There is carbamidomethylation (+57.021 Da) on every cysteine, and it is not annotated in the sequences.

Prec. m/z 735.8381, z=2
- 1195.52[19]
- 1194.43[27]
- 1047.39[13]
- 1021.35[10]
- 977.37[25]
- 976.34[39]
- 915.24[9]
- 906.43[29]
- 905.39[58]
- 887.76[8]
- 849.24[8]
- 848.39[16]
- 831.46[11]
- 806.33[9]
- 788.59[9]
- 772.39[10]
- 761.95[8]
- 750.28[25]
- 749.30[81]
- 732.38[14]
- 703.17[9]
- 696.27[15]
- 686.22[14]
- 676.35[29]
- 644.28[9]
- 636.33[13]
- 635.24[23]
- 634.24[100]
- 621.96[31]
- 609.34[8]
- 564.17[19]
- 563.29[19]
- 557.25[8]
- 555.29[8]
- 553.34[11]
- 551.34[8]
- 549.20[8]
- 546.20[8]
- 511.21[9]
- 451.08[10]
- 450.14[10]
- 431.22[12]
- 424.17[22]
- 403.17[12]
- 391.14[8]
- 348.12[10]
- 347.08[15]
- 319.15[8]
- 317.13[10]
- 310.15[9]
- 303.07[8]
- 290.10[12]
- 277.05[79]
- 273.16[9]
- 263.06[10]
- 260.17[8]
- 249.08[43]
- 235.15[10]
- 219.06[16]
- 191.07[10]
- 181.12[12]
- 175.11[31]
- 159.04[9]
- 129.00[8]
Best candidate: FEFAAGVN[Deamidated]ACLDR
How sure: 95%
Next best: n/a
PTMs: deamidation on N8; Calculated monoisotopic mass: 1469.6609 Da; Matched intensity: 59%; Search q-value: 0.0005; Protein match: Carbohydrate-selective porin OprB (Tery_1234, Q116J0); Residues: 160-172; Species: Trichodesmium erythraeum; Order taken from the database: F1-E2
Fragment ions: y1+ at 175.11 | y2+ at 290.10 | y3+ at 403.17 | y4+ at 563.29 | y5+ at 634.24 | y6+ at 749.30 | y7+ at 848.39 | y8+ at 905.39 | y9+ at 976.34 | y10+ at 1047.39 | y11+ at 1194.43 | b2+ at 277.05 | b3+ at 424.17 | y4-NH3+ at 546.20 | a2+ at 249.08 | y5+ isotope at 635.24 | y6+ isotope at 750.28 | y7+ isotope at 849.24 | y8+ isotope at 906.43 | y9+ isotope at 977.37 | y11+ isotope at 1195.52

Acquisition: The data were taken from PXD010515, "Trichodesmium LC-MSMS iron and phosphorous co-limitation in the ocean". The material is from Trichodesmium erythraeum IMS101. Recorded for this sample: strain: IMS101. For digestion, trypsin was used. Instrument | Orbitrap Fusion. Fragment tolerance: 0.5 m/z.